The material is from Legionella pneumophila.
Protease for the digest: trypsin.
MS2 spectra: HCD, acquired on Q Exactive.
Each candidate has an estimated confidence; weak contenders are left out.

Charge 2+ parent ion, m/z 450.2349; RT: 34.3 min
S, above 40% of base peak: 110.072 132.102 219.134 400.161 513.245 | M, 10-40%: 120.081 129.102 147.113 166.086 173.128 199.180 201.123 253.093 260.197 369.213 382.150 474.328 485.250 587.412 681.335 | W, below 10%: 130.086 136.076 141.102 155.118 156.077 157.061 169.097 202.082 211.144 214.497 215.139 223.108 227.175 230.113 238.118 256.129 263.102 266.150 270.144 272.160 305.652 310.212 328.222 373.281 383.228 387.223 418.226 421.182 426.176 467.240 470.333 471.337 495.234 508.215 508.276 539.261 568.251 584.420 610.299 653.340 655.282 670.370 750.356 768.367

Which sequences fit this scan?
1. HDFLPASL, 99%

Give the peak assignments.
132.10: y1, 219.13: y2, 387.22: y4, 253.09: b2, 400.16: b3, 513.25: b4, 610.30: b5, 305.65: b5^2, 681.34: b6, 768.37: b7, 201.12: y2-18, 272.16: y3-18, 369.21: y4-18, 382.15: b3-18, 495.23: b4-18, 750.36: b7-18, 485.25: a4, 653.34: a6, 141.10: internal PA-28, 169.10: internal PA, 211.14: internal LP, 238.12: internal PAS-18, 256.13: internal PAS, 263.10: internal DF, 110.07: imm(H), 120.08: imm(F)

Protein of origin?
Amino acid permease (I8Y58_000205, A0AAN5R3H8), residues 315 to 322; it is shared, with other genes numbering 5.

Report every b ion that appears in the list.
b2, b3, b4, b5, b6 and b7.

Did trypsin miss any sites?
No, none.